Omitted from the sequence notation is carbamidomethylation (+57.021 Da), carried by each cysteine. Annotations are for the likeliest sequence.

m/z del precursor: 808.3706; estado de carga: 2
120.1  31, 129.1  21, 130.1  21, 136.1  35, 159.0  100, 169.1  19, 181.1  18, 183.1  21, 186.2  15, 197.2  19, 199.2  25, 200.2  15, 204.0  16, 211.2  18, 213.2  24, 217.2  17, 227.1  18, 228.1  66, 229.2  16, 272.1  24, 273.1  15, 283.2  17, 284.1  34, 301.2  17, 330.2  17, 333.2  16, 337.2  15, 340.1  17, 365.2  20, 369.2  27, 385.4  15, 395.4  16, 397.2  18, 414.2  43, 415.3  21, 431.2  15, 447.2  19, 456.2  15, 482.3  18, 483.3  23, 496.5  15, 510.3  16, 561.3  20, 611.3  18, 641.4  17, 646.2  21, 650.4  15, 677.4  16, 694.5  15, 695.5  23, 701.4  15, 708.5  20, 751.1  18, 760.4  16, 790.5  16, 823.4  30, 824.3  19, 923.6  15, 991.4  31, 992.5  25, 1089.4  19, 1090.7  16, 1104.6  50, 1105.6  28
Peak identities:
333.2: y2
447.2: y3
561.3: y4
823.4: y6
1089.4: y8
228.1: b2
414.2: b3
129.1: y1-18
991.4: y8-98
1104.6: y9-98
211.2: b2-17
397.2: b3-17
510.3: b4-17
677.4: b5-17
695.5: b6-98
120.1: immonium F
159.0: immonium W
824.3: y6 M+1
992.5: y8-98 M+1
1105.6: y9-98 M+1
Possible identities:
#1 LNWLS[+79.9663]VDFNNWK - 99%
Mods: phosphorylation on S5
Elemental formula: C73H103N18O22P
Monoisotopic mass: 1614.7232 Da
Precursor error: +2.1 ppm
Intensity explained: 43%
From protein: Prostaglandin E synthase 3 (PTGES3, Q15185)
Position in protein: 96-107
Species: Homo sapiens

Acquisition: Organism: Homo sapiens. The sample: material: fresh frozen brain tissue; clinical group: normal brain. Source instrument: Orbitrap Fusion Lumos. Fragment masses are of low resolution, good to about 0.5 m/z.